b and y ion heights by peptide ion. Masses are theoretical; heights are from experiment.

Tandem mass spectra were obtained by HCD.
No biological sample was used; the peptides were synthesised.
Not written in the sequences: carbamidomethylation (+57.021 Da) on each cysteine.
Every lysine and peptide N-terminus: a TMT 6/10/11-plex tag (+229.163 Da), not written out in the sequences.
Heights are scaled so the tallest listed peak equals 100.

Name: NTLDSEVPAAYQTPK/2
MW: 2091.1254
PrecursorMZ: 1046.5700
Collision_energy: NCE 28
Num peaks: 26
344.213 8 b1
376.276 10 y1
445.261 10 b2
473.328 91 y2
558.345 11 b3
574.376 24 y3
673.372 57 b4
702.435 12 y4
760.404 7 b5
865.498 12 y5
889.446 40 b6
936.535 7 y6
988.515 100 b7
1007.572 3 y7
1085.568 2 b8
1104.625 77 y8
1156.605 7 b9
1203.693 13 y9
1227.642 12 b10
1332.736 3 y10
1390.705 8 b11
1419.768 18 y11
1518.764 9 b12
1534.795 5 y12
1619.811 12 b13
1647.879 2 y13

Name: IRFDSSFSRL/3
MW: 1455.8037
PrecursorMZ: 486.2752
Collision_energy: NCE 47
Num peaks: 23
132.102 10 y1
250.181 49 b2++
288.203 8 y2
323.716 6 b3++
343.254 58 b1
375.235 27 y3
381.229 100 b4++
424.745 16 b5++
468.261 22 b6++
499.355 3 b2
522.303 20 y4
541.795 7 b7++
557.786 5 y9++
585.311 8 b8++
609.336 16 y5
646.424 2 b3
663.362 2 b9++
696.367 23 y6
761.451 4 b4
811.394 6 y7
848.483 2 b5
935.515 4 b6
958.463 4 y8

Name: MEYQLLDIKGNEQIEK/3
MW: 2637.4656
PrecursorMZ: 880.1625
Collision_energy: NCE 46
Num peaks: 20
361.211 56 b1
376.276 43 y1
490.253 100 b2
505.318 27 y2
618.402 13 y3
653.317 44 b3
702.417 2 y8++
746.461 6 y4
758.959 3 y9++
781.375 62 b4
825.470 1 b10++
875.504 3 y5
882.492 3 b11++
894.459 22 b5
989.547 3 y6
1007.543 7 b6
1046.568 7 y7
1122.570 25 b7
1235.654 3 b8
1403.826 1 y8

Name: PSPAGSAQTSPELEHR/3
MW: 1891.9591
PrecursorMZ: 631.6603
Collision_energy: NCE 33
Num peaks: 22
175.119 14 y1
312.178 27 y2
342.177 1 y5++
390.704 74 y6++
414.255 16 b2
434.220 18 y7++
441.220 10 y3
484.743 4 y8++
548.773 8 y9++
554.305 16 y4
582.345 19 b4
639.366 28 b5
683.347 10 y5
726.398 46 b6
780.400 100 y6
797.435 46 b7
867.432 37 y7
925.494 17 b8
968.480 36 y8
1026.542 4 b9
1096.538 9 y9
1113.574 5 b10

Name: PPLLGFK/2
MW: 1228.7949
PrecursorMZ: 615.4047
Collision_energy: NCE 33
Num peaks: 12
327.223 14 b1
376.276 46 y1
424.276 3 b2
523.344 20 y2
537.360 41 b3
580.366 100 y3
650.444 50 b4
693.450 36 y4
707.465 12 b5
806.534 9 y5
854.534 11 b6
903.586 75 y6

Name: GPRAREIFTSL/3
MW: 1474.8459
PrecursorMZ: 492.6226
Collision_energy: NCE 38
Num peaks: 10
132.102 100 y1
219.134 87 y2
270.676 23 b3++
287.192 15 b1
320.182 9 y3
384.244 33 b2
448.767 42 b6++
505.309 22 b7++
578.843 19 b8++
629.367 20 b9++

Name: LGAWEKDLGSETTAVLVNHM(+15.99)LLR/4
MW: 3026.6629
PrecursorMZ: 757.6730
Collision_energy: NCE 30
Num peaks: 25
175.119 2 y1
400.216 1 y6++
506.292 2 y8++
548.323 1 y4
555.826 2 y9++
572.350 2 b6++
629.863 3 b7++
685.381 2 y5
686.405 3 b8++
714.916 2 b9++
758.432 100 b10++
799.424 6 y6
800.430 3 y14++
822.953 2 b11++
827.456 1 b19+++
873.477 2 b12++
876.805 1 y21+++
898.493 5 y7
914.163 1 b21+++
924.001 2 b13++
959.520 11 b14++
1009.054 8 b15++
1011.577 4 y8
1065.596 4 b16++
1110.645 2 y9

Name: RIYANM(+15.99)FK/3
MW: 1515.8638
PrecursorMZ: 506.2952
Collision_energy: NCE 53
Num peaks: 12
193.639 53 b1++
250.181 8 b2++
331.713 21 b3++
367.232 15 b4++
376.276 100 y1
386.271 41 b1
424.253 26 b5++
499.355 9 b2
523.344 31 y2
662.419 13 b3
733.456 10 b4
847.499 16 b5

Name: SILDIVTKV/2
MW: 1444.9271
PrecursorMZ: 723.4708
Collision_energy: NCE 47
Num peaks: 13
317.202 63 b1
430.286 28 b2
475.344 12 y2
543.370 12 b3
576.392 19 y3
658.397 100 b4
675.460 9 y4
771.481 15 b5
788.544 6 y5
870.550 7 b6
903.571 3 y6
971.597 1 b7
1016.655 2 y7